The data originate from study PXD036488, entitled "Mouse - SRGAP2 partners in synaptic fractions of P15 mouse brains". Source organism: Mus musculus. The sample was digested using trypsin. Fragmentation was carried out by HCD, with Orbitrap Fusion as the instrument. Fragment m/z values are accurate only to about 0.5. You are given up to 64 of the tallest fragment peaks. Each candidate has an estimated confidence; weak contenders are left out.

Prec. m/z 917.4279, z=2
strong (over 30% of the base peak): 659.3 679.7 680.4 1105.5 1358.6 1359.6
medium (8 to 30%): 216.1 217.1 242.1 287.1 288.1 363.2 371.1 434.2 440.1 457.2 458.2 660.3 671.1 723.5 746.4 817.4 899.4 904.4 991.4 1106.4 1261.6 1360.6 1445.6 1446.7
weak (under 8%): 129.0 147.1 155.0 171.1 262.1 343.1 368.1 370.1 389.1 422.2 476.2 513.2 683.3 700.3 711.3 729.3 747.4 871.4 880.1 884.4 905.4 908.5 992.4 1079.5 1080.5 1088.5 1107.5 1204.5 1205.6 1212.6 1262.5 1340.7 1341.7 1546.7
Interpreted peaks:
| m/z | ion |
|---|---|
| 129.0 | y1-H2O |
| 147.1 | y1 |
| 217.1 | b2 |
| 262.1 | y2 |
| 288.1 | b3 |
| 363.2 | y3 |
| 371.1 | b4-H2O |
| 389.1 | b4 |
| 434.2 | y4 |
| 458.2 | b5-H2O |
| 476.2 | b5 |
| 659.3 | y6 |
| 660.3 | y6 isotope |
| 679.7 | y14++ |
| 711.3 | b8-H2O |
| 723.5 | y15++ |
| 746.4 | y7 |
| 747.4 | y7 isotope |
| 817.4 | y8 |
| 904.4 | y9 |
| 905.4 | y9 isotope |
| 908.5 | parent-H2O++ |
| 991.4 | y10 |
| 992.4 | y10 isotope |
| 1105.5 | y11 |
| 1106.4 | y11 isotope |
| 1204.5 | y12 |
| 1205.6 | y12 isotope |
| 1261.6 | y13 |
| 1262.5 | y13 isotope |
| 1340.7 | y14-H2O |
| 1341.7 | y14-NH3 |
| 1358.6 | y14 |
| 1359.6 | y14 isotope |
| 1445.6 | y15 |
| 1446.7 | y15 isotope |
| 1546.7 | y16 |
Proposed sequence: TN[Deamidated]ATSPGVNSSASPQATDK (almost certain)
PTMs: deamidation on N2; Elemental formula: C73H120N22O33; Calculated mass: 1832.8388 Da; Error: +1.3 ppm; Backbone bonds with an ion: 16 of 18; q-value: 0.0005; Protein: SLIT-ROBO Rho GTPase-activating protein 2 (Srgap2, Q91Z67); Taxon: Mus musculus; Observed mass: 1832.841 Da